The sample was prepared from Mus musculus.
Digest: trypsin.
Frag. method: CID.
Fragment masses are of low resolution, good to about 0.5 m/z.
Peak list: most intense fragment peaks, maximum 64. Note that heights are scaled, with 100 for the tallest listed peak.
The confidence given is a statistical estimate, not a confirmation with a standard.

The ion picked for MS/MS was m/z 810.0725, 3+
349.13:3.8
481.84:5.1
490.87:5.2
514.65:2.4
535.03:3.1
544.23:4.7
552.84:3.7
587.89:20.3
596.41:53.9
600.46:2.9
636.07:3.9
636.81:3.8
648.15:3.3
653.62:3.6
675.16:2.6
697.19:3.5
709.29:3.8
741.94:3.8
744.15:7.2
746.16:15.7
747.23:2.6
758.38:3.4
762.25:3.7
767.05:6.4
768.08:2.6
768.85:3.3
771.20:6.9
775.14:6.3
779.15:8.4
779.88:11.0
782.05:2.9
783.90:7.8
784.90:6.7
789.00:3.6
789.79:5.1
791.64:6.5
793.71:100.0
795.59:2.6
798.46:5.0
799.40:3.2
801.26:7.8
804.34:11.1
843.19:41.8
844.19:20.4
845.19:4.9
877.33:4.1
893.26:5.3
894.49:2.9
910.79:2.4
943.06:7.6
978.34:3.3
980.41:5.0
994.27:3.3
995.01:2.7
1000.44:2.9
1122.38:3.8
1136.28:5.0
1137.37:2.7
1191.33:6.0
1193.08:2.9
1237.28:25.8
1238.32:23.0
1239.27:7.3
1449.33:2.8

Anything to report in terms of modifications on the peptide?
Yes, as follows: a TMT 6/10/11-plex tag on the N-terminus.

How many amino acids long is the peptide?
20 residues in total.

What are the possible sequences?
1. [TMT6plex]-AAYLNMTQDPNHPAMALNAR - confident, 99%

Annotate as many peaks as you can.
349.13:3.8 unassigned
481.84:5.1 unassigned
490.87:5.2 unassigned
514.65:2.4 unassigned
535.03:3.1 b_3
544.23:4.7 y_5
552.84:3.7 unassigned
587.89:20.3 unassigned
596.41:53.9 y_11^2
600.46:2.9 unassigned
636.07:3.9 unassigned
636.81:3.8 unassigned
648.15:3.3 b_4
653.62:3.6 y_12^2
675.16:2.6 y_6
697.19:3.5 unassigned
709.29:3.8 unassigned
741.94:3.8 unassigned
744.15:7.2 unassigned
746.16:15.7 y_7
747.23:2.6 y_7 M+1
758.38:3.4 unassigned
762.25:3.7 b_5
767.05:6.4 unassigned
768.08:2.6 unassigned
768.85:3.3 unassigned
771.20:6.9 unassigned
775.14:6.3 unassigned
779.15:8.4 unassigned
779.88:11.0 unassigned
782.05:2.9 unassigned
783.90:7.8 unassigned
784.90:6.7 unassigned
789.00:3.6 unassigned
789.79:5.1 unassigned
791.64:6.5 unassigned
793.71:100.0 b_12^2
795.59:2.6 unassigned
798.46:5.0 unassigned
799.40:3.2 unassigned
801.26:7.8 unassigned
804.34:11.1 unassigned
843.19:41.8 y_8
844.19:20.4 y_8 M+1
845.19:4.9 unassigned
877.33:4.1 b_14^2
893.26:5.3 b_6
894.49:2.9 unassigned
910.79:2.4 unassigned
943.06:7.6 unassigned
978.34:3.3 b_16^2
980.41:5.0 y_9
994.27:3.3 b_7
995.01:2.7 unassigned
1000.44:2.9 unassigned
1122.38:3.8 b_8
1136.28:5.0 unassigned
1137.37:2.7 unassigned
1191.33:6.0 y_11
1193.08:2.9 unassigned
1237.28:25.8 b_9
1238.32:23.0 b_9 M+1
1239.27:7.3 unassigned
1449.33:2.8 unassigned